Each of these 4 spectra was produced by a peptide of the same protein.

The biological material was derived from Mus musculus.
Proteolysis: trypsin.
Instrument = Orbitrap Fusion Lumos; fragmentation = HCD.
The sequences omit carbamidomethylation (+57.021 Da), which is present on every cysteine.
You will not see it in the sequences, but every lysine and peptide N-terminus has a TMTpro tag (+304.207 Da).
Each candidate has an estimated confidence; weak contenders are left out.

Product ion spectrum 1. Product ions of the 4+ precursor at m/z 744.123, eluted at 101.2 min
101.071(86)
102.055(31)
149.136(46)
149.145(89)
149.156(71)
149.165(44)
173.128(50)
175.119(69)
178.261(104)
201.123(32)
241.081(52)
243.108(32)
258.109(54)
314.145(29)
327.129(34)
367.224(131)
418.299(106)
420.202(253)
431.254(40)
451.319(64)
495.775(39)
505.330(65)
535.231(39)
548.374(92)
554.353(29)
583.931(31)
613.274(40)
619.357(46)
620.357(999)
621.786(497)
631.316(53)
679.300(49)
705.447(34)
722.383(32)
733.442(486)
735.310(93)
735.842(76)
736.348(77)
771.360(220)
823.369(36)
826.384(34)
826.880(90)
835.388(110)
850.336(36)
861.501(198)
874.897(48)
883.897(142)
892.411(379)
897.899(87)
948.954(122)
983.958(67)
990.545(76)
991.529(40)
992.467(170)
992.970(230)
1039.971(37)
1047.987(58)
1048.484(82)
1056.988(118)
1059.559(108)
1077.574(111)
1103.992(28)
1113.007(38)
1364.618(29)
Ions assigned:
175.12 → y1
420.20 → y3
535.23 → y4
735.31 → y6
850.34 → y7
621.79 → y10^2+
679.30 → y11^2+
735.84 → y12^2+
771.36 → y13^2+
835.39 → y14^2+
892.41 → y15^2+
948.95 → y16^2+
992.47 → y17^2+
1056.99 → y18^2+
418.30 → b1
505.33 → b2
620.36 → b3
733.44 → b4
861.50 → b5
990.55 → b6
1077.57 → b7
613.27 → y10-17^2+
826.38 → y14-18^2+
826.88 → y14-17^2+
883.90 → y15-17^2+
983.96 → y17-17^2+
1047.99 → y18-18^2+
1048.48 → y18-17^2+
1059.56 → b7-18
705.45 → a4
173.13 → int. SI-28
201.12 → int. SI
243.11 → int. NQ
258.11 → int. QE
314.15 → int. NQA
101.07 → Q immonium
102.06 → E immonium
736.35 → y12^2+ iso1
992.97 → y17^2+ iso1
First choice: LSDLQESINQALDHVRDAEDMNR [99%]

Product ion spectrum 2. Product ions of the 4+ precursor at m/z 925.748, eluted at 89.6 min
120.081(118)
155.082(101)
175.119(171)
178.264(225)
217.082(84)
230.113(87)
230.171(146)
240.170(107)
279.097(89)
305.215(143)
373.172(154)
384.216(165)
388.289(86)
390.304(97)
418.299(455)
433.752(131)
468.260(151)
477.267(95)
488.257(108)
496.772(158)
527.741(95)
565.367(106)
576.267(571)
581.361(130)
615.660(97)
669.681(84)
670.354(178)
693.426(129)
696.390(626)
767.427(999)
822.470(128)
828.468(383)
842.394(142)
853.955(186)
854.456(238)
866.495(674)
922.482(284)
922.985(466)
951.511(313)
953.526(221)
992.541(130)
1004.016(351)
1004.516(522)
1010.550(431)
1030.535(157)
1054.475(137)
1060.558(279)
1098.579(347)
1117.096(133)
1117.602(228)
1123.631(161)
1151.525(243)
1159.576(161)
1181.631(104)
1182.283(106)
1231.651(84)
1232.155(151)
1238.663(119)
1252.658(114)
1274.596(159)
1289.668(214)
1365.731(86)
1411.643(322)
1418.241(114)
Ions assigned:
175.12 → y1
488.26 → y4
828.47 → y7
1030.54 → y9
1159.58 → y10
1274.60 → y11
853.96 → y12^2+
922.48 → y13^2+
1004.02 → y14^2+
669.68 → y14^3+
1060.56 → y15^2+
1117.10 → y16^2+
1231.65 → y18^2+
418.30 → b1
581.36 → b2
696.39 → b3
767.43 → b4
866.50 → b5
953.53 → b6
1010.55 → b7
1123.63 → b8
1238.66 → b9
992.54 → b7-18
390.30 → a1
217.08 → int. DT
230.11 → int. TQ
279.10 → int. YD
373.17 → int. DAVS
305.22 → tag ion
854.46 → y12^2+ iso1
922.99 → y13^2+ iso1
1004.52 → y14^2+ iso1
1117.60 → y16^2+ iso1
1232.16 → y18^2+ iso1
First choice: IYDAVSGIDTQIIYHKDESDNLLNQAR [99%]
Further peaks fit a co-eluting peptide: LFQEEFPGIPYPPDAAVECHR, charge 3, m/z 926.13; its peaks: b2 565.37, b3 693.43, b4 822.47, y7 842.39, b5 951.51, y9 1054.48, b6 1098.58, y10 1151.53, b8 1252.66, b9 1365.73, y12 1411.64

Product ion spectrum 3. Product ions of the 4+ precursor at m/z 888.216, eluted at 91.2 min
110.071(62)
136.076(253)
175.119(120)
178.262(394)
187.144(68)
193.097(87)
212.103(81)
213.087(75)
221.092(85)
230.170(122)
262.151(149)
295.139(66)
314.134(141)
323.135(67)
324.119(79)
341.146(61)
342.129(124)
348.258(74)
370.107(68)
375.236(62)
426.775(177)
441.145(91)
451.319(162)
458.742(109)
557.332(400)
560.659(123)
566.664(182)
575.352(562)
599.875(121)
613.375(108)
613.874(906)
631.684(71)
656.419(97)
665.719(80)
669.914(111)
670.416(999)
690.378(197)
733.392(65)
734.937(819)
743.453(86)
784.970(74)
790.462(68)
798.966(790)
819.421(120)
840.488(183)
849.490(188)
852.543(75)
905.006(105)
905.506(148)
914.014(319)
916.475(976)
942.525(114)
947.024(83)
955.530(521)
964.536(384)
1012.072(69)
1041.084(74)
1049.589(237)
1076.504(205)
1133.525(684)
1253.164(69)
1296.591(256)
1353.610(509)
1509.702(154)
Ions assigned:
175.12 → y1
262.15 → y2
375.24 → y3
575.35 → y5
690.38 → y6
819.42 → y7
916.48 → y8
458.74 → y8^2+
1076.50 → y9
1133.53 → y10
1296.59 → y11
1353.61 → y12
1509.70 → y14
852.54 → b2
426.78 → b2^2+
557.33 → b4^2+
613.87 → b5^2+
670.42 → b6^2+
734.94 → b7^2+
798.97 → b8^2+
849.49 → b9^2+
914.01 → b10^2+
964.54 → b11^2+
1049.59 → b13^2+
840.49 → b9-18^2+
905.01 → b10-18^2+
905.51 → b10-17^2+
955.53 → b11-18^2+
1012.07 → b12-18^2+
1041.08 → b13-17^2+
193.10 → int. GY-28
221.09 → int. GY
324.12 → int. PED-18
342.13 → int. PED
136.08 → Y immonium
First choice: KDFNLLEQTETLGVGYGCPEDSLISR [99%]

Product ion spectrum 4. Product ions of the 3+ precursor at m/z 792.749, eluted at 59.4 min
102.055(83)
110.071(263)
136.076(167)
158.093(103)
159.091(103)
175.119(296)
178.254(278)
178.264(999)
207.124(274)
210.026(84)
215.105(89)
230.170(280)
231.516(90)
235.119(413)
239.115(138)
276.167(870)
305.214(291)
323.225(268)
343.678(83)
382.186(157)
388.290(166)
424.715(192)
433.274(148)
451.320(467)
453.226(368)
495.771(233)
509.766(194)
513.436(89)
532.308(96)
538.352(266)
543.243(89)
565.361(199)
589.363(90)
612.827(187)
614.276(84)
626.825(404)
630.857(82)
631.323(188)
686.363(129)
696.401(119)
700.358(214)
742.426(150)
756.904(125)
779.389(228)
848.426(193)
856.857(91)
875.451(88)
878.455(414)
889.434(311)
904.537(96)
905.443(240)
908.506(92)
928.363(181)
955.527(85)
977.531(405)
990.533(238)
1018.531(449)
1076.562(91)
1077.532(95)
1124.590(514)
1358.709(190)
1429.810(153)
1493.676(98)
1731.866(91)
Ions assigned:
175.12 → y1
276.17 → y2
779.39 → y7
878.46 → y8
977.53 → y9
1124.59 → y10
1358.71 → y12
433.27 → b1
848.43 → b4
424.72 → b4^2+
905.44 → b5
453.23 → b5^2+
1018.53 → b6
509.77 → b6^2+
626.83 → b8^2+
700.36 → b9^2+
158.09 → y1-17
990.53 → a6
207.12 → int. PH-28
235.12 → int. PH
382.19 → int. PHF
110.07 → H immonium
136.08 → Y immonium
305.21 → tag ion
First choice: QYHDGLPHFVVTSISDTR [99%]

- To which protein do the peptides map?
  Laminin subunit alpha-4 (Lama4, P97927).